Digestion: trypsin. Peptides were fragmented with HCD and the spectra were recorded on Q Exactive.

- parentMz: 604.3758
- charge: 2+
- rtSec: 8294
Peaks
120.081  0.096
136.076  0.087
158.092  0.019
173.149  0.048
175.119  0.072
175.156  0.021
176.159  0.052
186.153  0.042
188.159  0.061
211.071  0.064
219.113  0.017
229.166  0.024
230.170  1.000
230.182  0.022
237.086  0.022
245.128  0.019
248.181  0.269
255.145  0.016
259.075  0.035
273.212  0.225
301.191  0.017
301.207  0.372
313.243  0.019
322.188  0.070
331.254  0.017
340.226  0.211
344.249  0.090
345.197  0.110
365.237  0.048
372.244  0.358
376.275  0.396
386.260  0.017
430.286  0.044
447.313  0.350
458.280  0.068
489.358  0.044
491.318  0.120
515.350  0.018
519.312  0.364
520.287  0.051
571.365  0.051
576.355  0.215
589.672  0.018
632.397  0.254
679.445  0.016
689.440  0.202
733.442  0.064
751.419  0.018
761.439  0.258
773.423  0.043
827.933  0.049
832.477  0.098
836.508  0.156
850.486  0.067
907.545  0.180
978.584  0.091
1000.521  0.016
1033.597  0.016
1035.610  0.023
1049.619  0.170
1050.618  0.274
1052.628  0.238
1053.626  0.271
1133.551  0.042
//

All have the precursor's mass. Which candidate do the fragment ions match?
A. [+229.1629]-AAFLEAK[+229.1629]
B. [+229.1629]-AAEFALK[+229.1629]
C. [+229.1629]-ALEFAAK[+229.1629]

A, which is [+229.1629]-AAFLEAK[+229.1629].

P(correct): 99%
Ions assigned: 376.275 y1 +K[+229.1629] | 447.313 y2 +A | 576.355 y3 +E | 689.440 y4 +L | 836.508 y5 +F | 907.545 y6 +A | 301.207 b1 +[+229.1629]-A | 372.244 b2 +A | 519.312 b3 +F | 632.397 b4 +L | 761.439 b5 +E | 832.477 b6 +A | 430.286 y2-NH3 | 273.212 a1 | 344.249 a2 | 491.318 a3 | 733.442 a5 | 219.113 internal AF | 120.081 F immonium | 230.170 intact tag